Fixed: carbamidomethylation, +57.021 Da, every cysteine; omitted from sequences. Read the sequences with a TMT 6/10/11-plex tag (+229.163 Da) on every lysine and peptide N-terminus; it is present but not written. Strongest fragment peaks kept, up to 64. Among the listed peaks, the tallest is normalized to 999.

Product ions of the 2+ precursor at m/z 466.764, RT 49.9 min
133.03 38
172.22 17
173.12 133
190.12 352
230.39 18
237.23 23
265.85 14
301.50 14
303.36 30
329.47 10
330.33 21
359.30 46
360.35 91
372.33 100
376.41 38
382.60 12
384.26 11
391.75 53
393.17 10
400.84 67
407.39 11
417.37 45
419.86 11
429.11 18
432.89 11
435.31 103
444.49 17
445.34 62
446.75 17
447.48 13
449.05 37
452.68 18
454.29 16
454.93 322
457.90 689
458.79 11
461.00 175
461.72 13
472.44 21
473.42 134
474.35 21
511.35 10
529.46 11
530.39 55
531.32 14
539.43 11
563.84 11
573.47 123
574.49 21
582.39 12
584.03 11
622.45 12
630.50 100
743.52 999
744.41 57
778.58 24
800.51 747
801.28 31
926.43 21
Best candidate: ELTGLGN (prob. 99%)
Mods: only the fixed ones
Chemical formula: C37[13C]4H70N9[15N]O14
Backbone bonds with an ion: 6 of 6
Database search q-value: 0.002
Protein match: Very long-chain specific acyl-CoA dehydrogenase, mitochondrial (Acadvl, P50544)
Species: Mus musculus
Measured neutral mass: 931.513 Da
Specificity: one end was not made by the enzyme
Order not shown by the fragments: none
Matched peaks: 133.03 y1, 190.12 y2, 303.36 y3, 360.35 y4, 461.00 y5, 359.30 b1, 472.44 b2, 573.47 b3, 630.50 b4, 743.52 b5, 800.51 b6, 173.12 y2-NH3, 457.90 p-H2O++, 744.41 b5 isotope

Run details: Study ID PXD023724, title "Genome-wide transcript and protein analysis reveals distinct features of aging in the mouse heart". The sample was prepared from Mus musculus. Whole hearts lysed in SDS buffer, reduced/alkylated, methanol/chloroform precipitated, Lys-C/trypsin digested, TMT 10-plex labelled, basic reversed-phase fractionated into 24 fractions, LC-MS/MS on Orbitrap Fusion. Conditions of this sample: strain: Diversity Outbred; material: heart; mixed in run: 10 mice of ages 6, 12 and 18 months, both sexes. Enzyme used for proteolysis: trypsin. Instrument: Orbitrap Fusion (fragmentation by CID). Fragments were measured at unit resolution, so match them within 0.5 m/z.